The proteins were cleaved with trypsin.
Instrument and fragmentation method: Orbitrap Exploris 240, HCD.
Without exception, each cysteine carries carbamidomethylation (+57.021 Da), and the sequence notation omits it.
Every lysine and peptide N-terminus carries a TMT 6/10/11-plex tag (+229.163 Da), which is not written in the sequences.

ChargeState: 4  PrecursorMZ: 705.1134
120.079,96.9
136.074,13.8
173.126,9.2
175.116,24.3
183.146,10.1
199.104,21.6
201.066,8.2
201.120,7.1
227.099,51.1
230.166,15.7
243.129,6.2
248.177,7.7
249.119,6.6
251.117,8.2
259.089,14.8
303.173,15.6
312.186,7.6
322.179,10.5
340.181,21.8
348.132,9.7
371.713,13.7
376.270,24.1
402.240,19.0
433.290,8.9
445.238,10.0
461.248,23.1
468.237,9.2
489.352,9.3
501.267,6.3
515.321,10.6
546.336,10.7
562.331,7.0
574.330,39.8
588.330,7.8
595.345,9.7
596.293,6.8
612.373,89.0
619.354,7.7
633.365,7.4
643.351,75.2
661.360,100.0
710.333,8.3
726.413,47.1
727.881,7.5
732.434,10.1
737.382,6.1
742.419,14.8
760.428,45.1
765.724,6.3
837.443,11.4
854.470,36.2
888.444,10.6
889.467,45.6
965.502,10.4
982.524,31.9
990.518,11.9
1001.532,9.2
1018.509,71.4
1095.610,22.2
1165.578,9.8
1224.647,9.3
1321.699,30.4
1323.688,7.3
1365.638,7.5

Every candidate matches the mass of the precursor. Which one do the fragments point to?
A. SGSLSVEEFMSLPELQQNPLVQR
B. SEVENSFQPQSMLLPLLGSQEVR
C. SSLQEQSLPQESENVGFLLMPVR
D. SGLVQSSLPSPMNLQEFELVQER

A fits best. Matched fragment ions of the b and y series: 18 for A, 1 for B, 1 for C and 2 for D.

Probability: 99%
Labelled peaks:
120.079 → F immonium
173.126 → internal-SL-CO
175.116 → y1
199.104 → internal-PE-CO
201.120 → internal-SL
227.099 → internal-PE
230.166 → whole tag
243.129 → internal-EL
259.089 → internal-EE
303.173 → y2
340.181 → internal-LPE
402.240 → y3
461.248 → b3
468.237 → internal-PELQ
515.321 → y4
546.336 → a4
574.330 → b4
595.345 → y5-NH3
596.293 → internal-PELQQ
612.373 → y5
633.365 → a5
643.351 → b5-H2O
661.360 → b5
710.333 → internal-PELQQN
726.413 → y6
732.434 → a6
742.419 → b6-H2O
760.428 → b6
837.443 → y7-NH3
854.470 → y7
889.467 → b7
965.502 → y8-NH3
982.524 → y8
990.518 → a8
1018.509 → b8
1095.610 → y9
1165.578 → b9
1224.647 → y10
1321.699 → y11
1365.638 → b11-H2O